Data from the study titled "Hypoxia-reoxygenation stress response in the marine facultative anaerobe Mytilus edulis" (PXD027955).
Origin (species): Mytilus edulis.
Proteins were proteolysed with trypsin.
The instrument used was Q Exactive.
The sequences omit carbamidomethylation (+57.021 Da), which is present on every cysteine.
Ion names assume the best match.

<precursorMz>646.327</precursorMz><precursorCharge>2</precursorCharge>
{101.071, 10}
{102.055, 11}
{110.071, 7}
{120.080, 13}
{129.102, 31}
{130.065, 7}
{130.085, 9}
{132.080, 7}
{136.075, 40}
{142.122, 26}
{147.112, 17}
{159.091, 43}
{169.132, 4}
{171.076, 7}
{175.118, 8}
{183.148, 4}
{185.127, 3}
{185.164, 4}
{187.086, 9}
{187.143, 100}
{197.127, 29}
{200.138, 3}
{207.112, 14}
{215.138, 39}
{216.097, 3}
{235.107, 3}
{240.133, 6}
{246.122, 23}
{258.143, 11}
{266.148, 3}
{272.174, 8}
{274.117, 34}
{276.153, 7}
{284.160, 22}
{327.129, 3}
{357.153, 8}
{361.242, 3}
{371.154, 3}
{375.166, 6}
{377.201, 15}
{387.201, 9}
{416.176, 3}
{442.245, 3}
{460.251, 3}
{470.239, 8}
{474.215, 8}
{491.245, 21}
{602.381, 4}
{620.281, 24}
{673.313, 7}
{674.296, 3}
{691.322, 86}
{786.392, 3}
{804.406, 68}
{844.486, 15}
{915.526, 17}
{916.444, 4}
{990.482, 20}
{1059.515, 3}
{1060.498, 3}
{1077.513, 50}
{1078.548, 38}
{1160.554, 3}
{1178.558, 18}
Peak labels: 147.112 y1 +K; 276.153 y2 +E; 377.201 y3 +T; 491.245 y4 +N; 620.281 y5 +E; 691.322 y6 +A; 804.406 y7 +I; 990.482 y8 +W; 1077.513 y9 +S; 1178.558 y10 +T; 215.138 b2 +IT; 129.102 y1-H2O; 130.085 y1-NH3; 258.143 y2-H2O; 474.215 y4-NH3; 673.313 y6-H2O; 674.296 y6-NH3; 786.392 y7-H2O; 1160.554 y10-H2O; 197.127 b2-H2O; 284.160 b3-H2O; 470.239 b4-H2O; 187.143 a2; 185.127 internal-IA; 216.097 internal-NT; 246.122 internal-SW-CO; 274.117 internal-SW; 357.153 internal-TSW-H2O; 375.166 internal-TSW; 387.201 internal-SWI; 416.176 internal-AENT; 102.055 immonium E; 159.091 immonium W
Candidate: ITSWIAENTEK
Certainty: 99%
Mods: none
Formula: C57H90N14O20
Explained intensity: 73%
Source protein: choline-phosphate cytidylyltransferase (MEDL_17297, A0A8S3R050)
Species: Mytilus edulis
Observed mass: 1290.639 Da
Residues the ladder does not order: none